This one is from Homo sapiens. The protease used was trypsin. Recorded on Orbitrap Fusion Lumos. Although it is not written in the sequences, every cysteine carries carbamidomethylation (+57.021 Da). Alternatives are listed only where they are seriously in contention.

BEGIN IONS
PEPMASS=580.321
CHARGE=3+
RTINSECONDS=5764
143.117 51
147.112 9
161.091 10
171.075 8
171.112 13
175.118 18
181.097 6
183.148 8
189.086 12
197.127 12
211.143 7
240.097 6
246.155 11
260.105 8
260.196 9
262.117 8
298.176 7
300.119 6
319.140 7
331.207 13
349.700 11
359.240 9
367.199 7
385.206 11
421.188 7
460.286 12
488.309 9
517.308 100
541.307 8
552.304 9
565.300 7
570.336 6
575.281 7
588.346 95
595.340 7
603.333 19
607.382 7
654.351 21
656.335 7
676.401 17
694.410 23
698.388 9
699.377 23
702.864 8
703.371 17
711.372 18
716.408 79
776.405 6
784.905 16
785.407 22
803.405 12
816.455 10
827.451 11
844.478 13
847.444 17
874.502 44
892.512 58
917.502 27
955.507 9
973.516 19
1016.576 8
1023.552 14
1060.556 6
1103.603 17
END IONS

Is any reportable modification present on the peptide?
No, there is none to report.

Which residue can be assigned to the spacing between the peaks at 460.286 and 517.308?
Delta = 57.022; match: glycine (G) (residue mass 57.021).

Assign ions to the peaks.
y1 (175.118); int. PL-CO (183.148); b2 (197.127); int. PL (211.143); y2 (246.155); int. MQ (260.105); int. LPS (298.176); y7-H2O(2+) (349.700); y3 (359.240); int. PSLS (385.206); y4 (460.286); y5 (517.308); y6-H2O (570.336); y6 (588.346); int. PLPSLS (595.340); b6 (607.382); b7-H2O (676.401); b7 (694.410); y7-H2O (698.388); y7-NH3 (699.377); y7 (716.408); y8 (847.444); b9-H2O (874.502); b9 (892.512); b10 (1023.552)

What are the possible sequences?
VPLPSLSPTMQAGTIAR, very strong
Probably mixed in: GIFNGFSVTLKEDGVR (3+), giving b2 (171.112); y3 (331.207); y5 (575.281); y6 (703.371); y7 (816.455); y8 (917.502); y9 (1016.576); y10 (1103.603)